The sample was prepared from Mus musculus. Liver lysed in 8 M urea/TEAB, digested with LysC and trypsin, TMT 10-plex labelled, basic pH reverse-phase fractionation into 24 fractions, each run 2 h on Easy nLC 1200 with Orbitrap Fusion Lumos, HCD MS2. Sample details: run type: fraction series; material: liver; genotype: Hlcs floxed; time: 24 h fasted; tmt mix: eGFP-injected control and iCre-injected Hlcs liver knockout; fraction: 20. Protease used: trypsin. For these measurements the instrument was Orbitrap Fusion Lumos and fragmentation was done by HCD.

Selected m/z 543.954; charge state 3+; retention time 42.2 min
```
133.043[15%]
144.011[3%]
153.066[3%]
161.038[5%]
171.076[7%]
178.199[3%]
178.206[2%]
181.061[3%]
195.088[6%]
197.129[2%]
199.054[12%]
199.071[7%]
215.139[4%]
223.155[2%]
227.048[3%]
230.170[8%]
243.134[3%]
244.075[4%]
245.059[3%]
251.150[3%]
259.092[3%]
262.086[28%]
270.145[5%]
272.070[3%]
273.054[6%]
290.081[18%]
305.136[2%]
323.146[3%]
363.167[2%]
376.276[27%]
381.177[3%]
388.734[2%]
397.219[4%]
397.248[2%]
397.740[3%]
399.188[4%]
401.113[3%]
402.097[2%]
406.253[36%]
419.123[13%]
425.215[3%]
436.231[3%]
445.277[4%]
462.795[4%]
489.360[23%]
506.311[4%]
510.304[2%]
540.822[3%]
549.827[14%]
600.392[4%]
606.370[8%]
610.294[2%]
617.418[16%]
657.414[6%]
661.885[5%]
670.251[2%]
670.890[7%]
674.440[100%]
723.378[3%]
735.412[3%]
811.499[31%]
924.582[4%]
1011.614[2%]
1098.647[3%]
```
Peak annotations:
  376.276 y1 +K(tmt)
  489.360 y2 +L
  617.418 y3 +Q
  674.440 y4 +G
  811.499 y5 +H
  406.253 y5^2+
  924.582 y6 +L
  462.795 y6^2+
  1011.614 y7 +S
  506.311 y7^2+
  1098.647 y8 +S
  549.827 y8^2+
  606.370 y9^2+ +L
  670.890 y10^2+ +E
  735.412 y11^2+ +E
  290.081 b2 +C(cam)E
  419.123 b3 +E
  600.392 y3-17
  657.414 y4-17
  397.740 y5-17^2+
  540.822 y8-18^2+
  661.885 y10-18^2+
  272.070 b2-18
  401.113 b3-18
  133.043 a1
  262.086 a2
  195.088 int HG
  215.139 int EL-28
  223.155 int LH-28
  243.134 int EL
  251.150 int LH
  259.092 int EE
  323.146 int HGQ
  425.215 int SSLH
  436.231 int LHGQ
  230.170 cleaved tag
Possible peptides:
* C(cam)EELSSLHGQLK(tmt) [almost certain]
Modified residues: carbamidomethylation on C1 and a TMT 6/10/11-plex tag on K12
Calculated monoisotopic mass: 1628.8395 Da
Bond coverage: 11 of 11
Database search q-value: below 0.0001
Residues whose order the peaks leave open: none